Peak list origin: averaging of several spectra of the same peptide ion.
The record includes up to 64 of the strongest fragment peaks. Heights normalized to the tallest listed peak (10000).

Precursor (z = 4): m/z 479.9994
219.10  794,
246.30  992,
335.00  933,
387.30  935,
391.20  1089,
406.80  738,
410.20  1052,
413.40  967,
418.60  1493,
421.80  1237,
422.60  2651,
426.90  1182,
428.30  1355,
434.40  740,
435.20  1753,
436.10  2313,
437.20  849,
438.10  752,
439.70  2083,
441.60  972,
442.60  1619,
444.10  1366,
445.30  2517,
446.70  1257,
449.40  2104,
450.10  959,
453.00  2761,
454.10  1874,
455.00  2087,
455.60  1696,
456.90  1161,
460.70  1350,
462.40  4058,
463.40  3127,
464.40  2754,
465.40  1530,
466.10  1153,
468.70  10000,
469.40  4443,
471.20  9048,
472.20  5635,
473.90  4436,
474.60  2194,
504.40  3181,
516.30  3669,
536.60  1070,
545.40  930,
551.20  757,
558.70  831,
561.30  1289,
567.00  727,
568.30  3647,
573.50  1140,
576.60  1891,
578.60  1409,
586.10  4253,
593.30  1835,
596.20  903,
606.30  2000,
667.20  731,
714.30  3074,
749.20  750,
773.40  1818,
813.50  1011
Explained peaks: y2 at 246.30 | y8 at 773.40 | y11 2+ at 568.30
Candidates, best first:
  CGSLGNIHHKPGGGQVEVK - 98%
Calculated mass: 1915.9687 Da | Matched intensity: 5% | Bonds covered: 3 of 18 | From protein: Microtubule-associated protein tau (MAPT, P10636) | Location: 639-657 | Protein's organism: Homo sapiens | Order not shown by the fragments: C1-H8, H9-P11, G12-E17, V18-K19

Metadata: The sample under study is from Homo sapiens. Fragmented by CID. Expect fragment mass errors of up to 0.5 m/z.